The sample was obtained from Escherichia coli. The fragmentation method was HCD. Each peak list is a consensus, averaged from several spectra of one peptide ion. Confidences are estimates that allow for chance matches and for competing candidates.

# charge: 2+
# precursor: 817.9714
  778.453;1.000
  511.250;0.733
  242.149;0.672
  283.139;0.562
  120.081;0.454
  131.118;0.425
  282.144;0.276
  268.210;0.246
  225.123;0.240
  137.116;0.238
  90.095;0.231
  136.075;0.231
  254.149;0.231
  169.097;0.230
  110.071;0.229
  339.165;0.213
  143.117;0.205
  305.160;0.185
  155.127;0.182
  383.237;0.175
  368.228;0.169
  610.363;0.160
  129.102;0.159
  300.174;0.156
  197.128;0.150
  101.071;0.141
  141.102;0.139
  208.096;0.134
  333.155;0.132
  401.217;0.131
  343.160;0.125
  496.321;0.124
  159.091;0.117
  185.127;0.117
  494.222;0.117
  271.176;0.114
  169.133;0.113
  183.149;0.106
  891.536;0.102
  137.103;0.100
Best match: IQGIGAGFIPANLDLK(+8) (confidence 99%)
Chemical formula: C69[13C]6H123N17[15N]2O21; Explained intensity: 59%; Cleavages seen: 8 of 15; Protein: Cysteine synthase A (cysK, P0ABK5); Organism: Escherichia coli; Order not shown by the fragments: I1-Q2, G3-F8, P10-A11
Interpreted peaks:
155.13: y1+ +K(+8)
268.21: y2+ +L
383.24: y3+ +D
496.32: y4+ +L
610.36: y5+ +N
778.45: y7+ +PA
891.54: y8+ +I
242.15: b2+ +IQ
137.12: y1-H2O+
225.12: b2-NH3+
282.14: b3-NH3+
271.18: a3+
283.14: internal PAN
333.16: internal GAGF
343.16: internal NLD
511.25: internal PANLD
101.07: imm Q
120.08: imm F